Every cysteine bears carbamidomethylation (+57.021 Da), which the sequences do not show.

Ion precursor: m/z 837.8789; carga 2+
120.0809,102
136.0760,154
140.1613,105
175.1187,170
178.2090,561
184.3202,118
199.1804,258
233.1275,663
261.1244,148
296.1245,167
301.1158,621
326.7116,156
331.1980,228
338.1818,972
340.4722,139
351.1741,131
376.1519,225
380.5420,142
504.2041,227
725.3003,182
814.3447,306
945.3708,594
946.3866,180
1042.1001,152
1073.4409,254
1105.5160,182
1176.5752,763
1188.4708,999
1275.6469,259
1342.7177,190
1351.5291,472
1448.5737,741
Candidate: LLPYDQMTMEDYR
P(correct): 0.99
Mass error: +0.2 ppm
Share of listed intensity explained: 56%
Bond coverage: 8 of 12
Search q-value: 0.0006
Species: Trichoplusia ni
Order not shown by the fragments: T8-D11
What each peak is: 136.0760 = imm(Y), 175.1187 = y1, 199.1804 = a2, 233.1275 = internal-PY-CO, 261.1244 = internal-PY, 338.1818 = y2, 376.1519 = internal-PYD, 814.3447 = y6, 945.3708 = y7, 1073.4409 = y8, 1188.4708 = y9, 1351.5291 = y10, 1448.5737 = y11

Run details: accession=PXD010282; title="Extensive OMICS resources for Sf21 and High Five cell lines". Species listed for the study: Spodoptera frugiperda and Trichoplusia ni. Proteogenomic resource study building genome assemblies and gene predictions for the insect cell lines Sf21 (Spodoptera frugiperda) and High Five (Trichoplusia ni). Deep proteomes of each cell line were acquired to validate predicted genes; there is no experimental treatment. Experimental condition: strain: High Five; material: cells; extract: tryptic peptides, high pH reversed-phase prefractionated; method: MaxQuant Andromeda peak list, HCD FTMS. Digestion was done with trypsin. Charge deconvolution was applied to those fragments whose charge was readable.